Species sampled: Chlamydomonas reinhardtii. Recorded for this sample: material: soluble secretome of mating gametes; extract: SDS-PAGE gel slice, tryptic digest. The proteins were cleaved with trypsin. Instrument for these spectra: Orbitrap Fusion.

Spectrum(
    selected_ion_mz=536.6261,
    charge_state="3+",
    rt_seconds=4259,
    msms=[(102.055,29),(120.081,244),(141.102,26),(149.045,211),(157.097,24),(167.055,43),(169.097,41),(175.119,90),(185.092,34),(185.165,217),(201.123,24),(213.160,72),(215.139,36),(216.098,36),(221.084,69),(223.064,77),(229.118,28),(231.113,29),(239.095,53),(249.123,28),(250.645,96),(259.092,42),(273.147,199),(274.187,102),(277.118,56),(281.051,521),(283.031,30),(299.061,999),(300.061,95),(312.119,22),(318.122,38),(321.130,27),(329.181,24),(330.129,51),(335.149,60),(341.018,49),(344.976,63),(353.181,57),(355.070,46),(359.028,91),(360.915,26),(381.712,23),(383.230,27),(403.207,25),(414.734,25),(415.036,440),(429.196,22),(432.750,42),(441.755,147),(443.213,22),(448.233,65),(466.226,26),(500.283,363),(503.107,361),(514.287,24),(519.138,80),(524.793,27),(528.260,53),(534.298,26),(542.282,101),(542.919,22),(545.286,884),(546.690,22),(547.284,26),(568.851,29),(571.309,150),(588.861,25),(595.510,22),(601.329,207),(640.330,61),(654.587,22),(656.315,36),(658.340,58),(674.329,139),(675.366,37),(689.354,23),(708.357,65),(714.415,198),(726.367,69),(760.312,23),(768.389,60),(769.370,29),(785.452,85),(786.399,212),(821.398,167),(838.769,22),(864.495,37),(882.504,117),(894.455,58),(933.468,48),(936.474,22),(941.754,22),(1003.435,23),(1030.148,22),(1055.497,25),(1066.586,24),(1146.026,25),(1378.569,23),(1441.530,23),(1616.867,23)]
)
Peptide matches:
1. LVEEAPSPALTPEVR: high
Monoisotopic mass: 1606.8566 Da
Precursor mass error: -0.1 ppm
Bonds covered: 9 of 14
Taxon: Chlamydomonas reinhardtii
Observed mass: 1606.856 Da
Order not fixed by the main ion series: L1-V2, E3-A5, P6-S7, P12-E13
Annotated peaks: 102.055 = imm. E; 175.119 = y1; 185.165 = a2; 213.160 = b2; 250.645 = y4++; 274.187 = y2; 312.119 = internal EEA-H2O; 330.129 = internal EEA; 353.181 = internal APSP; 383.230 = internal PALT; 429.196 = internal VEEA; 432.750 = y8-H2O++; 441.755 = y8++; 500.283 = y4; 514.287 = a5; 524.793 = y10-H2O++; 542.282 = b5; 601.329 = y5; 689.354 = y13-H2O++; 708.357 = b7-H2O; 714.415 = y6; 726.367 = b7; 785.452 = y7; 864.495 = y8-H2O; 882.504 = y8; 894.455 = b9; 1066.586 = y10